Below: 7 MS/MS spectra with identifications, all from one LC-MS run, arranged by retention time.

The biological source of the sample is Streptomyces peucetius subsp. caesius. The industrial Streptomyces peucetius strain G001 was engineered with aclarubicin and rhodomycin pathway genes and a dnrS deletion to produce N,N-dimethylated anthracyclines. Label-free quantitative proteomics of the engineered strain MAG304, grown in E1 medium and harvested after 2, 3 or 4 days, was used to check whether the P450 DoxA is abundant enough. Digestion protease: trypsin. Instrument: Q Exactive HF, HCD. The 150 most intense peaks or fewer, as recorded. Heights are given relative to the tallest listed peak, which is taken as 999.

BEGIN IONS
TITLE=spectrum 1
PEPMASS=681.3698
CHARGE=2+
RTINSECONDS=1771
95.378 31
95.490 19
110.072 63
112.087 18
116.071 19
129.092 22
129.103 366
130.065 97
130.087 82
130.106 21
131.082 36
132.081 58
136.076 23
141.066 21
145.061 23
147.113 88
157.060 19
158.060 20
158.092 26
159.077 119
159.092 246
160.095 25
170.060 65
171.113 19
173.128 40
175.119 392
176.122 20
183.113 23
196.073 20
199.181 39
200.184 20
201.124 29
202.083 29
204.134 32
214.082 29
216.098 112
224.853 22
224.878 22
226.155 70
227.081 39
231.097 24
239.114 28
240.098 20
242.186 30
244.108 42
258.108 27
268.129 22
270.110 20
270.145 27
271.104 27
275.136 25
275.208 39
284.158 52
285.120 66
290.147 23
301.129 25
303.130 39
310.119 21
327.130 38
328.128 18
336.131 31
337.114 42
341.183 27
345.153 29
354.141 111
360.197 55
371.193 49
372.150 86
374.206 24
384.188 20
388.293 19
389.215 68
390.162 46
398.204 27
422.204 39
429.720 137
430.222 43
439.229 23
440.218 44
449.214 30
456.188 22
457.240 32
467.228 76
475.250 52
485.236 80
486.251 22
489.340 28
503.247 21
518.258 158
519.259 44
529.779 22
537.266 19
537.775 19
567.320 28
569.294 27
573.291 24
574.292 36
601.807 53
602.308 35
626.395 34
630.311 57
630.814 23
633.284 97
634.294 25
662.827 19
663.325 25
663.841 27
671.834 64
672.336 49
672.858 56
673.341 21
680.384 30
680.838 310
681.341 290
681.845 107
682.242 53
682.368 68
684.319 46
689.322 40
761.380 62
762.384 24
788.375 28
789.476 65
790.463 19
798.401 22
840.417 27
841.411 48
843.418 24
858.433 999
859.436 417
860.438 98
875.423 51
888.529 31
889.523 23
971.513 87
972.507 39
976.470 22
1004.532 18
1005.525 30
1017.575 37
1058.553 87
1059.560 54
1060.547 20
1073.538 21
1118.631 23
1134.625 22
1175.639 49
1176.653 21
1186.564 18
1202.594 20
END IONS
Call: WGTEVYHTLKK (probable, 90%)
Organism: Streptomyces peucetius; Observed mass: 1360.725 Da
Fragment annotation: {"129.103": "y1-H2O", "159.092": "imm(W)", "147.113": "y1", "130.087": "y1-NH3", "110.072": "imm(H)", "672.858": "p-NH3^2", "1175.639": "y10", "244.108": "b2", "275.208": "y2", "1017.575": "y8", "626.395": "y5", "888.529": "y7", "345.153": "b3", "489.340": "y4", "160.095": "imm(W) isotope", "1118.631": "y9", "136.076": "imm(Y)", "456.188": "b4-H2O", "130.106": "y1-H2O isotope", "388.293": "y3"}

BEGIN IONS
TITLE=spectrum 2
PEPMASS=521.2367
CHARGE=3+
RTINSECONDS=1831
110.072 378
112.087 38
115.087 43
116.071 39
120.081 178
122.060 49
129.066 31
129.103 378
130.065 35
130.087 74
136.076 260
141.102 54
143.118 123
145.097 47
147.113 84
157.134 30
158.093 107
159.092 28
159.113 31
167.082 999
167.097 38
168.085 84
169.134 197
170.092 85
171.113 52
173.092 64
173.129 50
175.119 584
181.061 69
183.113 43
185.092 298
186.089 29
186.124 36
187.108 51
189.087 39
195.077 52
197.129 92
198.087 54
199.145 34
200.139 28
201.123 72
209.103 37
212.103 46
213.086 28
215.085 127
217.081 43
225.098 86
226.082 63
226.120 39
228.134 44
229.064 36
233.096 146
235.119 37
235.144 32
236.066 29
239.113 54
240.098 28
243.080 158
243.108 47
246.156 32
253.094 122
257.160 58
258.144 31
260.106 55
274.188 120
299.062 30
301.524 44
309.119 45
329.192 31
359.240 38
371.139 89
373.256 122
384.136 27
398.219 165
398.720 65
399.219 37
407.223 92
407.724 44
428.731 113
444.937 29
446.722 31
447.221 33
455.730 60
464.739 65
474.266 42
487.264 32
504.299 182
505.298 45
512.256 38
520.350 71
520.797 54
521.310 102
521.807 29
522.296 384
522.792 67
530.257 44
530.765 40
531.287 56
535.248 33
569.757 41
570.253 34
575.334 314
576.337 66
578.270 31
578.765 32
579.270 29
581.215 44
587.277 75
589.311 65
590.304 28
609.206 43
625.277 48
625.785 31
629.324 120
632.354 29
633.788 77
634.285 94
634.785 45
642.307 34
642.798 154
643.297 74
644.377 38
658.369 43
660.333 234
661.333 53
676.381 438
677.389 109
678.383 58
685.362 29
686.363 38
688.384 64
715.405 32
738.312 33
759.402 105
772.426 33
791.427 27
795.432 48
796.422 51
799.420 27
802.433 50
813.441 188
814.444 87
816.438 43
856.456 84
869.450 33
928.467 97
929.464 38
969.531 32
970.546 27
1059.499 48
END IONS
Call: EMQNMDHTAMVVR (secure, 99%)
Observed mass: 1560.688 Da
Fragment annotation: {"175.119": "y1", "676.381": "y6", "110.072": "imm(H)", "575.334": "y5", "813.441": "y7", "504.299": "y4", "398.219": "y7-H2O^2", "243.080": "b2-H2O", "642.798": "y11-NH3^2", "233.096": "a2", "373.256": "y3", "274.188": "y2", "677.389": "y6 isotope", "158.093": "y1-NH3", "928.467": "y8", "407.223": "y7^2", "371.139": "b3-H2O", "814.444": "y7 isotope", "587.277": "y10^2", "643.297": "y11-NH3^2 isotope", "576.337": "y5 isotope", "464.739": "y8^2", "398.720": "y7-H2O^2 isotope", "455.730": "y8-H2O^2", "257.160": "y2-NH3", "796.422": "y7-NH3", "795.432": "y7-H2O", "1059.499": "y9", "530.257": "y9^2", "407.724": "y7^2 isotope", "658.369": "y6-H2O", "929.464": "y8 isotope", "112.087": "imm(R-NH3)", "399.219": "y7-H2O^2 2nd isotope", "642.307": "y11-H2O^2", "487.264": "y4-NH3", "578.765": "y10-NH3^2", "578.270": "y10-H2O^2", "579.270": "y10-NH3^2 isotope", "384.136": "internal MDH"}
Probable co-eluting peptide: VSPVADDLAR/2 at m/z 521.78, with b2 187.108, y2 246.156, y3 359.240, y4 474.266, y6 660.333, y7 759.402, y8 856.456

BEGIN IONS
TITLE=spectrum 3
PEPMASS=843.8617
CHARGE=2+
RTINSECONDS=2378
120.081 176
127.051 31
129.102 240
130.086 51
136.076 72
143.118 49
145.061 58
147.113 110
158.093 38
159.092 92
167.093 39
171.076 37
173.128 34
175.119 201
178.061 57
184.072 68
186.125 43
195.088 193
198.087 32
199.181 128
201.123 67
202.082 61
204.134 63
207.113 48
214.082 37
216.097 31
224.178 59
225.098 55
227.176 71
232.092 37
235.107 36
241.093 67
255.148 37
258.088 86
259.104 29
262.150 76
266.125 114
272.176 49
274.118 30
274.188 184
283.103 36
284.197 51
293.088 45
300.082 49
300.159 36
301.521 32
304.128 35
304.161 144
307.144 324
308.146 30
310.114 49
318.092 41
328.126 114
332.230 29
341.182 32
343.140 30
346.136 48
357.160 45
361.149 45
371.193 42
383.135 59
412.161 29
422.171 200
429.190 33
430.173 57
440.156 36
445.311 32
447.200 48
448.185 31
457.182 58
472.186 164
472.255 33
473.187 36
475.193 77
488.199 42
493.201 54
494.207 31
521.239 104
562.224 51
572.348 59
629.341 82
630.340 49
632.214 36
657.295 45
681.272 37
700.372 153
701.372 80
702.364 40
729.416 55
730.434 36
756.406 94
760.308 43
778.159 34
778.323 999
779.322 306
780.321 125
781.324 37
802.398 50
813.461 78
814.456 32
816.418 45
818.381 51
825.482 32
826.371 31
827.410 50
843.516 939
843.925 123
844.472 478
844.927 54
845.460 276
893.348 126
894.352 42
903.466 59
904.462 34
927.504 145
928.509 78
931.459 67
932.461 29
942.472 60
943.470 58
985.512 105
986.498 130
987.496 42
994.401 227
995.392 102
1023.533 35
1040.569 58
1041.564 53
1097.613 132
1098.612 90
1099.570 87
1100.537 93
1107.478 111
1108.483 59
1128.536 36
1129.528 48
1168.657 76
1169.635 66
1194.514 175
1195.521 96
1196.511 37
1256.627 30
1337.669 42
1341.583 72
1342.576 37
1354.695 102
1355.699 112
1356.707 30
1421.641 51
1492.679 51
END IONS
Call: GGSGSFSLTDPC[+57.0215]VDC[+57.0215]K (secure, 99%)
Organism: Streptomyces peucetius; Observed mass: 1685.709 Da
Fragment annotation: {"778.323": "y6", "307.144": "y2", "779.322": "y6 isotope", "129.102": "y1-H2O", "994.401": "y8", "422.171": "y3", "120.081": "imm(F)", "1194.514": "y10", "472.186": "internal DPC[+57.0215]V", "893.348": "y7", "780.321": "y6 2nd isotope", "328.126": "b5-H2O", "1107.478": "y9", "147.113": "y1", "521.239": "y4", "1195.521": "y10 isotope", "475.193": "b6-H2O", "1341.583": "y11", "184.072": "b3-H2O", "241.093": "b4-H2O", "202.082": "b3", "1108.483": "y9 isotope", "493.201": "b6", "130.086": "y1-NH3", "562.224": "b7-H2O", "346.136": "b5", "357.160": "internal PC[+57.0215]V", "760.308": "y6-H2O", "894.352": "y7 isotope", "1342.576": "y11 isotope", "781.324": "y6 3rd isotope", "681.272": "y5", "214.082": "internal SGS-H2O", "232.092": "internal SGS", "473.187": "internal DPC[+57.0215]V isotope", "632.214": "internal PC[+57.0215]VDC[+57.0215]", "494.207": "b6 isotope", "308.146": "y2 isotope", "259.104": "b4"}
Probable co-eluting peptide: DSDLGVNPSNDGNIIR/2 at m/z 843.41, with y1 175.119, b3 318.092, b5 488.199, y5 572.348, y9 985.512

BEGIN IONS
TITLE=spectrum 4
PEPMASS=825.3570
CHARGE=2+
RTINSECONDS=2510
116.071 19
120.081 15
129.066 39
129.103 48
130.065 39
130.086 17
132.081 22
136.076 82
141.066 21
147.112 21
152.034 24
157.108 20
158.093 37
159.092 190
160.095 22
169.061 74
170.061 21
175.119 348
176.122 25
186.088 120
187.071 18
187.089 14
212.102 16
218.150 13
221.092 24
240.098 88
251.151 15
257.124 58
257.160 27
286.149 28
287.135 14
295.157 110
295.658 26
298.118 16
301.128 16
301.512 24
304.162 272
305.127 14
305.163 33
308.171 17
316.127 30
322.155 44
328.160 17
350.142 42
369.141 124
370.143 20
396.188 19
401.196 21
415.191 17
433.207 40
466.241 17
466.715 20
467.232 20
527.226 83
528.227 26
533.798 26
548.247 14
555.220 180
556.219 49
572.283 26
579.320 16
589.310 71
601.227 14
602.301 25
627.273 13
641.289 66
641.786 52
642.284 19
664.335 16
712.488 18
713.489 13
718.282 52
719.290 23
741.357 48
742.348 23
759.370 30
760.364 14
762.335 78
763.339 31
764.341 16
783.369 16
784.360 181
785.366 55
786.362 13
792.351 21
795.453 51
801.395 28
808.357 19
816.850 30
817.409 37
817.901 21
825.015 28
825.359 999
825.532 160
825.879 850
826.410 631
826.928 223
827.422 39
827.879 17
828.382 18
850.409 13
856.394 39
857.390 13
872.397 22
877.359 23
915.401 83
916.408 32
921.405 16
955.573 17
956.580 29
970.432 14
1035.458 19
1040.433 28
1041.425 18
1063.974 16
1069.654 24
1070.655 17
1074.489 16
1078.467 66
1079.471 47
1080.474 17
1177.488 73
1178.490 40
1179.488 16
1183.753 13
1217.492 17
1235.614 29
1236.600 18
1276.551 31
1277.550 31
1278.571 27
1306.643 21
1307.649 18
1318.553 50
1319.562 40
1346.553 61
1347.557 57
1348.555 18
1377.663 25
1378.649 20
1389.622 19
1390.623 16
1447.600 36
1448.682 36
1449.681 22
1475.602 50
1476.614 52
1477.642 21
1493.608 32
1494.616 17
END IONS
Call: [-17.0265]-QQEWYMPDREER (secure, 99%)
Observed mass: 1648.699 Da
Fragment annotation: {"825.359": "p^2", "175.119": "y1", "304.162": "y2", "159.092": "imm(W)", "784.360": "y6-NH3", "555.220": "b4", "369.141": "b3", "240.098": "b2", "527.226": "a4", "915.401": "y7-NH3", "136.076": "imm(Y)", "589.310": "y4", "641.289": "y9^2", "1078.467": "y8-NH3", "1346.553": "b10", "1347.557": "b10 isotope", "785.366": "y6-NH3 isotope", "1476.614": "b11 isotope", "641.786": "y9^2 isotope", "718.282": "b5", "1318.553": "a10", "1475.602": "b11", "556.219": "b4 isotope", "1079.471": "y8-NH3 isotope", "433.207": "y3", "1319.562": "a10 isotope", "158.093": "y1-NH3", "1447.600": "a11", "305.163": "y2 isotope", "916.408": "y7-NH3 isotope", "316.127": "internal EW", "816.850": "p-NH3^2", "801.395": "y6", "286.149": "y2-H2O", "528.227": "a4 isotope", "572.283": "y4-NH3", "176.122": "y1 isotope", "719.290": "b5 isotope", "160.095": "imm(W) isotope", "401.196": "y6^2", "157.108": "y1-H2O", "466.715": "y7^2", "370.143": "b3 isotope", "642.284": "y9^2 2nd isotope", "1348.555": "b10 2nd isotope", "1217.492": "b9", "415.191": "y3-H2O", "1080.474": "y8-NH3 2nd isotope", "783.369": "y6-H2O", "298.118": "internal EW-H2O", "212.102": "a2", "548.247": "y8^2", "287.135": "y2-NH3", "786.362": "y6-NH3 2nd isotope", "627.273": "internal PDREE"}
Probable co-eluting peptide: ANAAAGERDFAFGVVR/2 at m/z 825.93, with b2 186.088, b3 257.124, b4 328.160, y7 795.453, b9 856.394, b14 1377.663

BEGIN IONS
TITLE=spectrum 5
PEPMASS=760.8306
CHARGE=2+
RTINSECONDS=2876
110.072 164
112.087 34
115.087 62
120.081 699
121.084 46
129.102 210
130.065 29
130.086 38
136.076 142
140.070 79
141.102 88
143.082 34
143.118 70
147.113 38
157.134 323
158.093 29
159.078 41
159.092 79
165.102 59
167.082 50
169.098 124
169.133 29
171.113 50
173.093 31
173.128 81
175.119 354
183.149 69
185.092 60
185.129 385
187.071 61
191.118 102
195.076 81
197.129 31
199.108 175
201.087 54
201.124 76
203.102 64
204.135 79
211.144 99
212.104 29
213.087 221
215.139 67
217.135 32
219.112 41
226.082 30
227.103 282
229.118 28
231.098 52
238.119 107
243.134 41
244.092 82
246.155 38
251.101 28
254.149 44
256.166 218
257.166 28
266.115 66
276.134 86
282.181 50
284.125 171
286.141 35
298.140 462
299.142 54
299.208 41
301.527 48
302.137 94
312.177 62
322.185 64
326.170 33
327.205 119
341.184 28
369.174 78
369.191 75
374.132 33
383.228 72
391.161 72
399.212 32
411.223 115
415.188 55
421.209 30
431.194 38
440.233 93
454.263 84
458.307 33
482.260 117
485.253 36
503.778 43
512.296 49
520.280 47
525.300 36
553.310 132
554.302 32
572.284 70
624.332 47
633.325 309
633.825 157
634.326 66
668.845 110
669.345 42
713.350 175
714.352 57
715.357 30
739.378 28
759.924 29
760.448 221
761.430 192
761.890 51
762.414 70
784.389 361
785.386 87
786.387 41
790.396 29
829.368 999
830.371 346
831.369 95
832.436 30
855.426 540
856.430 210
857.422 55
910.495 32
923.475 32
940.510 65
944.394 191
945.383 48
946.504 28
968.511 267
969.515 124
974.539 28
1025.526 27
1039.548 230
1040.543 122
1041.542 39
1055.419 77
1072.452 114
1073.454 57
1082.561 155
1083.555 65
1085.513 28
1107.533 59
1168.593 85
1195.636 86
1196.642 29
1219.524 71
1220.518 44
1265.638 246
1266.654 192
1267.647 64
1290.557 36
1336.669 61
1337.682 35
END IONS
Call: ETAFQDPC[+57.0215]SYFR (secure, 99%)
Observed mass: 1519.647 Da
Fragment annotation: {"829.368": "y6", "120.081": "imm(F)", "175.119": "y1", "830.371": "y6 isotope", "213.087": "b2-H2O", "944.394": "y7", "284.125": "b3-H2O", "136.076": "imm(Y)", "1072.452": "y8", "831.369": "y6 2nd isotope", "302.137": "b3", "1055.419": "y8-NH3", "391.161": "internal FQD", "1219.524": "y9", "572.284": "y4", "203.102": "a2", "322.185": "y2", "1073.454": "y8 isotope", "415.188": "y6^2", "231.098": "b2", "121.084": "imm(F) isotope", "1220.518": "y9 isotope", "431.194": "b4-H2O", "1290.557": "y10", "485.253": "y3", "112.087": "imm(R-NH3)", "158.093": "y1-NH3"}
Probable co-eluting peptide: AIAPEALAAC[+57.0215]IAGHR/2 at m/z 760.91, with b2 185.129, b3 256.166, y2 312.177, b5 482.260, y6 713.350, y7 784.389, y8 855.426, y9 968.511, y10 1039.548, y11 1168.593, y12 1265.638

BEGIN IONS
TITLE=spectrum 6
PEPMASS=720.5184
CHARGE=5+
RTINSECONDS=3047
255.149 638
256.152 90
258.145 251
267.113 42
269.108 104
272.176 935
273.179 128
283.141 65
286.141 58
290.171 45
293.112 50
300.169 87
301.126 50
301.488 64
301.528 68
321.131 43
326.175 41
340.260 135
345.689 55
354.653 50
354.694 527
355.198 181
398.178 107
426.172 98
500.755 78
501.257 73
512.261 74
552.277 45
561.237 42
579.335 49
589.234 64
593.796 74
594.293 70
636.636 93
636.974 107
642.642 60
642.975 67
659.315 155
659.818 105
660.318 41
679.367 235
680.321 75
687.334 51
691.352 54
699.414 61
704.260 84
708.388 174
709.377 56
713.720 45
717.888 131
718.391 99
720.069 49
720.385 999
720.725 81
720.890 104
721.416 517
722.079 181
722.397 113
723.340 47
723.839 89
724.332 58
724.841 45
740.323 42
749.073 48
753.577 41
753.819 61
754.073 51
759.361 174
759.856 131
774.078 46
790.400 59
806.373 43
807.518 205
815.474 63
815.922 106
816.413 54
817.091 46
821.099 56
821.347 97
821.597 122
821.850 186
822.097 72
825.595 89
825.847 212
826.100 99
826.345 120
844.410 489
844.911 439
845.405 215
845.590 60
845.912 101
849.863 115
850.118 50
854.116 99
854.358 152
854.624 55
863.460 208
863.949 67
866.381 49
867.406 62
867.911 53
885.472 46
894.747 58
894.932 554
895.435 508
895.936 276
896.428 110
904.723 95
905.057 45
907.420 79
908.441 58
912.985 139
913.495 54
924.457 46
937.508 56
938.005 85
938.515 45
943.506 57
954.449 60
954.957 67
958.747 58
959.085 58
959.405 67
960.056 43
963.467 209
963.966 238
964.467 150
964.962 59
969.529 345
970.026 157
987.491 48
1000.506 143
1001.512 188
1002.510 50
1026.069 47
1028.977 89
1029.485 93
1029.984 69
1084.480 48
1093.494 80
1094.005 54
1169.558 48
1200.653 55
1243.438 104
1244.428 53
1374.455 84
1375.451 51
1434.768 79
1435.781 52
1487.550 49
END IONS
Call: WISSNHYDC[+57.0215]SYEMHTGLAEMYVTDERFTR (secure, 99%)
Observed mass: 3597.556 Da
Fragment annotation: {"272.176": "a2", "894.932": "y15^2", "354.694": "y5^2", "895.435": "y15^2 isotope", "844.410": "y14^2", "844.911": "y14^2 isotope", "895.936": "y15^2 2nd isotope", "963.966": "y16^2 isotope", "845.405": "y14^2 2nd isotope", "963.467": "y16^2", "355.198": "y5^2 isotope", "708.388": "y5", "759.361": "y12^2", "659.315": "y10^2", "964.467": "y16^2 2nd isotope", "759.856": "y12^2 isotope", "273.179": "a2 isotope", "659.818": "y10^2 isotope", "845.912": "y14^2 3rd isotope", "426.172": "internal SSNH", "1029.485": "y17^2 isotope", "1028.977": "y17^2", "723.839": "y11^2", "300.169": "b2", "1093.494": "y18^2", "907.420": "y7-NH3", "593.796": "y9^2", "512.261": "y8^2", "594.293": "y9^2 isotope", "1029.984": "y17^2 2nd isotope", "642.975": "y16^3 isotope", "954.957": "y16-H2O^2 isotope", "954.449": "y16-H2O^2", "642.642": "y16^3", "964.962": "y16^2 3rd isotope", "958.747": "y23^3", "959.085": "y23^3 isotope", "345.689": "y5-H2O^2", "1094.005": "y18^2 isotope", "691.352": "y5-NH3", "354.653": "b6-NH3^2", "579.335": "y4", "1084.480": "y18-H2O^2", "1169.558": "y9-NH3", "924.457": "y7", "290.171": "y4^2", "806.373": "y6-NH3", "660.318": "y10^2 2nd isotope"}

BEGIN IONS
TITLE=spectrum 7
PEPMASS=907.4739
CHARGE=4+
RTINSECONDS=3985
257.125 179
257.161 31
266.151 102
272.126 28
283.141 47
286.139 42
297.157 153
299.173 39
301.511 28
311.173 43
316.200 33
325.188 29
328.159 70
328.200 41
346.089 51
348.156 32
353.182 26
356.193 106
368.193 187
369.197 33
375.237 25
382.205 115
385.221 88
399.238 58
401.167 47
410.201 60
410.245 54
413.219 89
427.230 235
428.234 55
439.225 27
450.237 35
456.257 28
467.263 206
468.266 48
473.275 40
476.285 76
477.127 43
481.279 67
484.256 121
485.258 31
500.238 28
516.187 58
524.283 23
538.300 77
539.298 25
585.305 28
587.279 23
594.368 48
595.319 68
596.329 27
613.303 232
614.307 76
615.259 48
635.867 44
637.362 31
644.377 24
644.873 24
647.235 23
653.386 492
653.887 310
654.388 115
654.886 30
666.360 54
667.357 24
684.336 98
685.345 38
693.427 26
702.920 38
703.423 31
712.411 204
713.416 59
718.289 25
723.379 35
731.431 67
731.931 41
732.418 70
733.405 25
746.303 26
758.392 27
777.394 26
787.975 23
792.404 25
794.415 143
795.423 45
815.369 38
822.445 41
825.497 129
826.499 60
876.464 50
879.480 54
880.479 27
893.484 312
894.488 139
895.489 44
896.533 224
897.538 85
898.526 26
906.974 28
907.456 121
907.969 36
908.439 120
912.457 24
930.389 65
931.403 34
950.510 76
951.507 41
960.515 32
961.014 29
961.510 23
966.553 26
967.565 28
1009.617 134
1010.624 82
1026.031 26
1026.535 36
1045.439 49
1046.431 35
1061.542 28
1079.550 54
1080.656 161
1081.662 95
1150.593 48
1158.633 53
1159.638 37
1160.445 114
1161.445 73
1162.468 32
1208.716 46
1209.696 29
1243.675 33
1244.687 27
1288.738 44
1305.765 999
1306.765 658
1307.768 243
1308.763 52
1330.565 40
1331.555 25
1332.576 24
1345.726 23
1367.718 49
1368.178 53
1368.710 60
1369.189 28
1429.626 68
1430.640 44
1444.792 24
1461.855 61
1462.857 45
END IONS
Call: AGQVAPAAQVPPAFAEAMDDDLGVPQALAIVHTTVR (secure, 99%)
Observed mass: 3625.866 Da
Fragment annotation: {"1305.765": "y12", "1306.765": "y12 isotope", "653.386": "y12^2", "893.484": "b10", "653.887": "y12^2 isotope", "1307.768": "y12 2nd isotope", "427.230": "b5", "613.303": "internal PPAFAE", "896.533": "y8", "467.263": "internal PAAQV", "712.411": "y6", "368.193": "internal PAAQ", "257.125": "b3", "1080.656": "y10", "297.157": "internal PQA", "794.415": "b9", "894.488": "b10 isotope", "1009.617": "y9", "825.497": "y7", "484.256": "internal PPAFA", "654.388": "y12^2 2nd isotope", "356.193": "b4", "266.151": "internal PPA", "1081.662": "y10 isotope", "413.219": "internal PPAF", "897.538": "y8 isotope", "1010.624": "y9 isotope", "614.307": "internal PPAFAE isotope", "476.285": "y4", "595.319": "b7", "731.431": "y14^2", "481.279": "internal PQALA", "1461.855": "y14", "826.499": "y7 isotope", "410.201": "b5-NH3", "713.416": "y6 isotope", "399.238": "a5", "428.234": "b5 isotope", "666.360": "b8", "1158.633": "b13", "1308.763": "y12 3rd isotope", "346.089": "internal DDD", "876.464": "b10-NH3", "468.266": "internal PAAQV isotope", "401.167": "internal DDLG", "1208.716": "y11", "1462.857": "y14 isotope", "795.423": "b9 isotope", "895.489": "b10 2nd isotope", "1288.738": "y12-NH3", "311.173": "internal APAA", "477.127": "internal MDDD", "286.139": "internal DLG", "731.931": "y14^2 isotope", "328.200": "a4", "299.173": "internal QVA", "702.920": "y13^2", "1159.638": "b13 isotope", "1026.535": "y19^2 isotope", "369.197": "internal PAAQ isotope", "348.156": "internal FAE", "960.515": "y18^2", "485.258": "internal PPAFA isotope", "257.161": "y2-NH3", "703.423": "y13^2 isotope", "654.886": "y12^2 3rd isotope", "961.014": "y18^2 isotope", "325.188": "internal QVP", "272.126": "internal AEA", "1026.031": "y19^2", "777.394": "b9-NH3", "375.237": "y3", "644.873": "y12-NH3^2", "644.377": "y12-H2O^2", "587.279": "internal PAFAEA", "524.283": "b6", "961.510": "y18^2 2nd isotope", "787.975": "y15^2"}